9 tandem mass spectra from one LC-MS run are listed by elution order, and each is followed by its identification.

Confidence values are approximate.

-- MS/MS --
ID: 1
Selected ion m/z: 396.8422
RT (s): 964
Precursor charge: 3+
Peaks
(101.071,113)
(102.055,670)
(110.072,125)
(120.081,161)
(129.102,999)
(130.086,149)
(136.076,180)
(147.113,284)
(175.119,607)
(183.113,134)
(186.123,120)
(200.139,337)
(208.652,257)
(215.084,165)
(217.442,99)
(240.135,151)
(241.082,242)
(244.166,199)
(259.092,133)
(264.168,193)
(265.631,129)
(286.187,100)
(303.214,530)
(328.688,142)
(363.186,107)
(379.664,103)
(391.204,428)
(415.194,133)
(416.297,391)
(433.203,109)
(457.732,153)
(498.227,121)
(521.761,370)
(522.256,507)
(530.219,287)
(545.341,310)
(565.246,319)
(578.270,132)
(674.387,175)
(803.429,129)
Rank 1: REEDEPEER (90%)
Modified residues: none; Calculated monoisotopic mass: 1187.5055 Da; Protein: Heterogeneous nuclear ribonucleoprotein U-like protein 2 (HNRNPUL2, Q1KMD3)
Assignments:
102.055,imm. E
175.119,y1
530.219,b4
415.194,b3
265.631,y4 2+
433.203,y3

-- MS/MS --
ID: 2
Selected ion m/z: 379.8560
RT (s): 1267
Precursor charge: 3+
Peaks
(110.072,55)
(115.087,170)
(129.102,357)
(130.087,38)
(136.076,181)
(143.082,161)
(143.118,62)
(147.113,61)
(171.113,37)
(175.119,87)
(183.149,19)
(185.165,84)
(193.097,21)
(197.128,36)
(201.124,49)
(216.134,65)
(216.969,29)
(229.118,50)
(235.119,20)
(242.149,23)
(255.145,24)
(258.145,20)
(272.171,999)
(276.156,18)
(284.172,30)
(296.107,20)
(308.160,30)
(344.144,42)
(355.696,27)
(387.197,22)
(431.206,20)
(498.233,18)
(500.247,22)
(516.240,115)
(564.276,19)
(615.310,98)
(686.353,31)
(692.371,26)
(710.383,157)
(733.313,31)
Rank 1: YLKEEDANR (90%)
Modified residues: none; Calculated monoisotopic mass: 1136.5462 Da; Protein: Cell adhesion molecule 2 (CADM2, Q8N3J6)
Assignments:
136.076,imm. Y
175.119,y1
733.313,y6
431.206,y7 2+

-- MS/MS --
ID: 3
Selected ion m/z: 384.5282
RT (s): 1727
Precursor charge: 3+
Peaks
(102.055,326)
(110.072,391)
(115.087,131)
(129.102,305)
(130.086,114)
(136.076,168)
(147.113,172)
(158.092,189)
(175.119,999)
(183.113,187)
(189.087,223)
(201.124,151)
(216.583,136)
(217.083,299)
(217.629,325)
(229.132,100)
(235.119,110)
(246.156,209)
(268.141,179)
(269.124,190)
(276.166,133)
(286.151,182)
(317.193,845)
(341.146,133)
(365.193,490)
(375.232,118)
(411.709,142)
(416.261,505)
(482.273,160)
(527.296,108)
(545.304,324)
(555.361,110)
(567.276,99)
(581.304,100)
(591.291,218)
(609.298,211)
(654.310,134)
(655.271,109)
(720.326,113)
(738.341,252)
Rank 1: SELPQDPHTK (90%)
Modified residues: none; Calculated monoisotopic mass: 1150.5619 Da; Protein: Serine/threonine-protein phosphatase 2A 56 kDa regulatory subunit gamma isoform (PPP2R5C, Q13362)
Assignments:
110.072,imm. H
102.055,imm. E
129.102,y1-H2O
217.083,b2
189.087,a2
147.113,y1
482.273,y4
411.709,y7 2+
130.086,y1-NH3
Likely co-fragmented peptide: ERPPEEVAAR (3+), giving y1 175.119, y2 246.156, b2 286.151, y3 317.193, y4 416.261, y5 545.304, b5 609.298, b6 738.341

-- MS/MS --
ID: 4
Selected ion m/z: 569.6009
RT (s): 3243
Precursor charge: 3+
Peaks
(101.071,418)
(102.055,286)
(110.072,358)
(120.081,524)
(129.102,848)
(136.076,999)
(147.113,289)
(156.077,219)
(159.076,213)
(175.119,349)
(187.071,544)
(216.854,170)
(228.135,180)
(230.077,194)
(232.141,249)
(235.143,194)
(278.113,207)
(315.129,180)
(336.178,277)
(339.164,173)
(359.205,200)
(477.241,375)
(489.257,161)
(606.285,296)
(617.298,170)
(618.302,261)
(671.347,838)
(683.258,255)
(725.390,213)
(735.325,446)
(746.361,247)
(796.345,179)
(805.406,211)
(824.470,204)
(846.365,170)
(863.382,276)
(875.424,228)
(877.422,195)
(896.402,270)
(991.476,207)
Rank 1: EAEAGTSVVQEESSAGR (90%)
Modified residues: none; Calculated monoisotopic mass: 1705.7755 Da; Protein: PHD finger protein 24 (PHF24, Q9UPV7)
Assignments:
735.325,y7
101.071,imm. Q
477.241,y5
175.119,y1
606.285,y6
102.055,a1
863.382,y8
232.141,y2
846.365,y8-NH3

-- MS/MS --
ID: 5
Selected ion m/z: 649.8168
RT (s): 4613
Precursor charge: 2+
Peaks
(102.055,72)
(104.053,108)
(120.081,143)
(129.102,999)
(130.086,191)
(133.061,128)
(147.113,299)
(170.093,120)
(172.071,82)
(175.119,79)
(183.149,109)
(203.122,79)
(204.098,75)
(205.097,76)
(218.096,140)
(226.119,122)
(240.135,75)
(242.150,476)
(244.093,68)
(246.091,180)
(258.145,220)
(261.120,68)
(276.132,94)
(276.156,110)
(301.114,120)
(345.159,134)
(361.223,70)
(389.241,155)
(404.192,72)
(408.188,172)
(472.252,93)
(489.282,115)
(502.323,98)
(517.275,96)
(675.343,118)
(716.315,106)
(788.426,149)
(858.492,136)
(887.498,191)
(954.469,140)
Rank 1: NMVVQTNMYAK (90%)
Modified residues: none; Calculated monoisotopic mass: 1297.6159 Da; Protein: PiggyBac transposable element-derived protein 5 (PGBD5, Q8N414)
Assignments:
129.102,y1-H2O
147.113,y1
130.086,y1-NH3
246.091,b2
218.096,a2
954.469,y8
345.159,b3
104.053,imm. M

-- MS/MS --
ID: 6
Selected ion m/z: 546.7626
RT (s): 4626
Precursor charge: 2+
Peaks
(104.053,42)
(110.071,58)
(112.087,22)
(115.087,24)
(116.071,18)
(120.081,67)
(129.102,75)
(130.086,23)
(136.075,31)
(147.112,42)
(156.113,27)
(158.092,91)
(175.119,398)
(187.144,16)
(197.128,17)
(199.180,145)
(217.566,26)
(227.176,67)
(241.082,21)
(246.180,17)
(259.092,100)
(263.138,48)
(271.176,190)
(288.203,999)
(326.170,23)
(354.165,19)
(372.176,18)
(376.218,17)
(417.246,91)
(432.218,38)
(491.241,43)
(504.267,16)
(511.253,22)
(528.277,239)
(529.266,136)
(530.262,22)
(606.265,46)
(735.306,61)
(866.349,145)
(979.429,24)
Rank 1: LLMEDGMQR (99%)
Modified residues: none; Calculated monoisotopic mass: 1091.5104 Da; Protein: Mitochondrial glutamate carrier 2 (SLC25A18, Q9H1K4)
Assignments:
175.119,y1
866.349,y7
199.180,a2
158.092,y1-NH3
227.176,b2
735.306,y6
606.265,y5
491.241,y4
104.053,imm. M
979.429,y8
112.087,imm. R-NH3

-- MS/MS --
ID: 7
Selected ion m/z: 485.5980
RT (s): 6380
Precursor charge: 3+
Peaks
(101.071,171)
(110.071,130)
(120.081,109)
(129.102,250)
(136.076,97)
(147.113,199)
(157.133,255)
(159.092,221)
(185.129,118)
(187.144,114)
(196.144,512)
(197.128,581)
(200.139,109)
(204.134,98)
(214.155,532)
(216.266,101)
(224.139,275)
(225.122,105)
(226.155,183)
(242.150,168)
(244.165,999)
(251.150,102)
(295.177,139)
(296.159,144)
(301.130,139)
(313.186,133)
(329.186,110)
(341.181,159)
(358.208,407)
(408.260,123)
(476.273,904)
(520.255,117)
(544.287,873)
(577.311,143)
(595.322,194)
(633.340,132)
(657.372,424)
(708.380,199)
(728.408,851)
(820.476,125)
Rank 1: HLSLGSVQLC[Carbamidomethyl]GVGK (90%)
Modified residues: carbamidomethylation on C10; Calculated monoisotopic mass: 1453.7711 Da; Protein: Glycogen debranching enzyme (AGL, P35573)
Assignments:
129.102,y1-H2O
147.113,y1
595.322,b6
101.071,imm. Q
577.311,b6-H2O
633.340,y6
110.071,imm. H
520.255,y5
251.150,b2
204.134,y2

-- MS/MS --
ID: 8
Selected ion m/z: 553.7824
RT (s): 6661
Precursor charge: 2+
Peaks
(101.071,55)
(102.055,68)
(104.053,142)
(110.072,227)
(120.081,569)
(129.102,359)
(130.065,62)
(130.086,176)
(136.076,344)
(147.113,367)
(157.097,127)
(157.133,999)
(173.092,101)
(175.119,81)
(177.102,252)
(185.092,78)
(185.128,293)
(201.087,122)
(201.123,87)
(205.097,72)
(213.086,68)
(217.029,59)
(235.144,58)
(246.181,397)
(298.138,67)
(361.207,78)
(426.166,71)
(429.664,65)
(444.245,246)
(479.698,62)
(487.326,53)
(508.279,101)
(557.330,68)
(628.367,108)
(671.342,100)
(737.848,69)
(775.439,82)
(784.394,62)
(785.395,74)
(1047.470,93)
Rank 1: EAMFALPAEK (99%)
Modified residues: none; Calculated monoisotopic mass: 1105.5478 Da; Protein: Disheveled-associated activator of morphogenesis 1 (DAAM1, Q9Y4D1)
Assignments:
120.081,imm. F
147.113,y1
129.102,y1-H2O
444.245,y4
130.086,y1-NH3
104.053,imm. M
201.087,b2
628.367,y6
173.092,a2
775.439,y7
557.330,y5
102.055,a1
298.138,int(PAE)

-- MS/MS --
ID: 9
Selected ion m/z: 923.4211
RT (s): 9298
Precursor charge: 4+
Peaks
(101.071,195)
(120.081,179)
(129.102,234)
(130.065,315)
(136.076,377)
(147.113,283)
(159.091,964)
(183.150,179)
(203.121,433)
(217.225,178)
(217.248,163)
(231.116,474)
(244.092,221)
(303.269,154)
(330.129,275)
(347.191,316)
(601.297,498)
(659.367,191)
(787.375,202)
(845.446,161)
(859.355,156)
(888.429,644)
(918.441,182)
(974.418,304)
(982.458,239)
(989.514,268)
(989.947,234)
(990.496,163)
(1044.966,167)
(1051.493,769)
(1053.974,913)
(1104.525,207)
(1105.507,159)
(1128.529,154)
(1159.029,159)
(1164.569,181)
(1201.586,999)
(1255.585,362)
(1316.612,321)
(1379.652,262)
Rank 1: MVVGGAQAGDAGTYHC[Carbamidomethyl]TAAEWIQDPDGSWAQIAEK (90%)
Modified residues: carbamidomethylation on C16; Calculated monoisotopic mass: 3689.6515 Da; Protein: Immunoglobulin superfamily member 8 (IGSF8, Q969P0)
Assignments:
1201.586,y11
159.091,imm. W
601.297,y11 2+
231.116,b2
203.121,a2
136.076,imm. Y
1316.612,y12
347.191,y3
974.418,b20 2+
147.113,y1
989.514,y9
129.102,y1-H2O
244.092,int(QD)
1104.525,y10
101.071,imm. Q
659.367,y6
845.446,y7

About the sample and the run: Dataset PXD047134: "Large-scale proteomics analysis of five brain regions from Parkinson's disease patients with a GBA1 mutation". Sampled organism(s): Homo sapiens. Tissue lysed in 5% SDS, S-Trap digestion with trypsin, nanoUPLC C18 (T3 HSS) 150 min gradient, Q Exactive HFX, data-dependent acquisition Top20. The proteins were cleaved with trypsin. The spectra were recorded with HCD fragmentation.